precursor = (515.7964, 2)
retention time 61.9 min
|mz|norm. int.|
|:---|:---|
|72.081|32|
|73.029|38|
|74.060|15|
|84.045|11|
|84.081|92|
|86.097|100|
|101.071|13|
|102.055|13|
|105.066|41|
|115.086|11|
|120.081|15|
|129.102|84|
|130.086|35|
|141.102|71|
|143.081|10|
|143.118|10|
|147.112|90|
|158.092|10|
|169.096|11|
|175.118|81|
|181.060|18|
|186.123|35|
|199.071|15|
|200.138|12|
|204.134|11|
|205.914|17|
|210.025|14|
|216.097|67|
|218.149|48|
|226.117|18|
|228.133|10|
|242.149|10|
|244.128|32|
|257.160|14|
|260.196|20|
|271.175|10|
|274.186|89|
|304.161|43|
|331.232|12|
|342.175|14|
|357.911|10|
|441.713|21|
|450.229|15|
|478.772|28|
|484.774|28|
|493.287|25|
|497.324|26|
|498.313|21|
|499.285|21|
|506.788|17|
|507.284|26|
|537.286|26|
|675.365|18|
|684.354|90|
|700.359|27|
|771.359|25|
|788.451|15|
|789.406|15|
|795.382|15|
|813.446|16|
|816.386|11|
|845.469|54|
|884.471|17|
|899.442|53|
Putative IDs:
1. K(cam)GLSQEIAK: medium
2. (cam)-KGLSQEIAK: very low
The doubt is over which residue is modified.
Observed mass: 1029.578 Da
Interpreted peaks, taking the likeliest candidate:
immonium E-H2O	84.045
immonium K-NH3	84.081
immonium L/I	86.097
immonium Q	101.071
immonium E	102.055
y1-H2O	129.102
y1-NH3	130.086
y1	147.112
y2-H2O	200.138
y2	218.149
b2-NH3	226.117
y3	331.232
p-H2O 2+	506.788
p-NH3 2+	507.284
y6	675.365
b6	700.359
y7	788.451
b7	813.446
y8	845.469

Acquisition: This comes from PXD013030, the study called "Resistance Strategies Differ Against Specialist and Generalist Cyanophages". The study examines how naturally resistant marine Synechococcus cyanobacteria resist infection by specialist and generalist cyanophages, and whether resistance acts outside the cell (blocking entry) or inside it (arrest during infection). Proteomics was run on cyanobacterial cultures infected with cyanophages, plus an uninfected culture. The peptides come from proteins digested with trypsin. Instrument: Q Exactive, HCD.